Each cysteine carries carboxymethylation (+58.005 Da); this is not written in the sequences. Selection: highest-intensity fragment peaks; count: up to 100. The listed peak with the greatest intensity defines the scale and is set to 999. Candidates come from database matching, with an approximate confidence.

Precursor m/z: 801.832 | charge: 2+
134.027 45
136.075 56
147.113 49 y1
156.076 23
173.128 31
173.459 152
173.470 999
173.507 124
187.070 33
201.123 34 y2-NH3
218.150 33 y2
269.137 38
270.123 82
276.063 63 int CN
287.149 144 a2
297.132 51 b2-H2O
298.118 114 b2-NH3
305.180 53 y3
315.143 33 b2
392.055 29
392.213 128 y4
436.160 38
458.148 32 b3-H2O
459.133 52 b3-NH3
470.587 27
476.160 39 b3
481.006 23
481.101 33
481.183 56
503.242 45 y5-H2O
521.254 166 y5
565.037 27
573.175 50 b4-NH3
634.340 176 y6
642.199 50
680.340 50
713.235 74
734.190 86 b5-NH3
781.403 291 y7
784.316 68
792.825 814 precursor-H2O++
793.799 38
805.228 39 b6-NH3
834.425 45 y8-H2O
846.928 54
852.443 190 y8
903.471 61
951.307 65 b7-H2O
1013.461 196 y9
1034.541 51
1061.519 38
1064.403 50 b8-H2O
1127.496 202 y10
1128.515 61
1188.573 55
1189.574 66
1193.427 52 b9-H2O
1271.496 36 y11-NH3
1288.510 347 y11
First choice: QWCNCAFLESSAK
Reliability: very strong
Modifications: only the fixed ones
Share of listed intensity explained: 60%
Bond coverage: 11 of 12
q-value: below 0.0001
From protein: small monomeric GTPase (RAP1A, A0A8D0JE49)
Location: 137-149
Taxon: Sus scrofa

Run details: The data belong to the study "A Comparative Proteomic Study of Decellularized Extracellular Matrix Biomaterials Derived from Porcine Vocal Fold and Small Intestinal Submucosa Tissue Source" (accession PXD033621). Species of origin: Sus scrofa. The sample: material: vocal fold; treatment: decellularized. Proteins were subjected to digestion with trypsin. Measured on Orbitrap Fusion.